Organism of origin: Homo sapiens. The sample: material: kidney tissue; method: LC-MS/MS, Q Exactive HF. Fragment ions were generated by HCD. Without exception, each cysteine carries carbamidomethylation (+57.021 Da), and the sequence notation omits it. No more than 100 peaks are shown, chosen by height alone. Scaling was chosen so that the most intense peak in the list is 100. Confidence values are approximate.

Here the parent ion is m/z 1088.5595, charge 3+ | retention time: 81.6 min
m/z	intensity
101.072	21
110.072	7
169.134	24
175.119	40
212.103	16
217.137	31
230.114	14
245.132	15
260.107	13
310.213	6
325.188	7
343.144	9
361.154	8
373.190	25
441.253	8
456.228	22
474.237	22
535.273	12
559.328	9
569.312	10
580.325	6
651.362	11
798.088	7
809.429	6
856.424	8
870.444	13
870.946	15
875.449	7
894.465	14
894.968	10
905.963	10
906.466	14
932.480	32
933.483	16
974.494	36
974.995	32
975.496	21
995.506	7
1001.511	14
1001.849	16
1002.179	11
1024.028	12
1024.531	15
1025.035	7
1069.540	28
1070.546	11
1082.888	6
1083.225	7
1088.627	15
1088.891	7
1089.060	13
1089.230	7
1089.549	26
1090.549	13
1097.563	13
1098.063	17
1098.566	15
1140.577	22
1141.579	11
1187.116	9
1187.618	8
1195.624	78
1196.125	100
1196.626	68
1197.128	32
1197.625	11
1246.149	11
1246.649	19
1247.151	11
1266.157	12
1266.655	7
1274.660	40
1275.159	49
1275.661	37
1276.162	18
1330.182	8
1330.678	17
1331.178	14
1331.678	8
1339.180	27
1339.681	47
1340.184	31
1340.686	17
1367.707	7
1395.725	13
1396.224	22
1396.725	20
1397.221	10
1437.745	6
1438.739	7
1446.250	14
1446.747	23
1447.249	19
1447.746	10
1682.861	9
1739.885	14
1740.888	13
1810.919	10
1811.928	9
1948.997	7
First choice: LMQTLEGTPVFVHAGPFANIAHGNSSIIADR
Conf.: 99%
Mods: none; Elemental formula: C145H227N41O43S; Monoisotopic mass: 3262.6557 Da; Protein's organism: Homo sapiens
Assigned peaks:
immonium Q 101.07
immonium H 110.07
y1 175.12
int(QT-H2O) 212.10
a2 217.14
int(QT) 230.11
b2 245.13
int(MQ) 260.11
int(MQT-H2O) 343.14
int(MQT) 361.15
b3 373.19
b4-H2O 456.23
b4 474.24
y10++ 535.27
b5-H2O 569.31
int(PVFVH) 580.33
int(PVFVHA) 651.36
b8-H2O 856.42
y17++ 870.44
y17++ 13C 870.95
y18++ 905.96
y18++ 13C 906.47
y9 932.48
y9 13C 933.48
y19++ 974.49
y19++ 13C 975.00
y19++ 13C2 975.50
y20++ 1024.03
y20++ 13C 1024.53
y20++ 13C2 1025.04
y10 1069.54
y10 13C 1070.55
y21++ 1097.56
y21++ 13C 1098.06
y21++ 13C2 1098.57
y11 1140.58
y11 13C 1141.58
y23-NH3++ 1187.12
y23-NH3++ 13C 1187.62
y23++ 1195.62
y23++ 13C 1196.13
y23++ 13C2 1196.63
y23++ 13C3 1197.13
y24++ 1246.15
y24++ 13C 1246.65
y24++ 13C2 1247.15
y25++ 1274.66
y25++ 13C 1275.16
y25++ 13C2 1275.66
y25++ 13C3 1276.16
y26-NH3++ 1330.68
y26-NH3++ 13C 1331.18
y26-NH3++ 13C2 1331.68
y13 1367.71
y28++ 1446.25
y28++ 13C 1446.75
y28++ 13C2 1447.25
y28++ 13C3 1447.75
y16 1682.86
y17 1739.89
y17 13C 1740.89
y18 1810.92
y18 13C 1811.93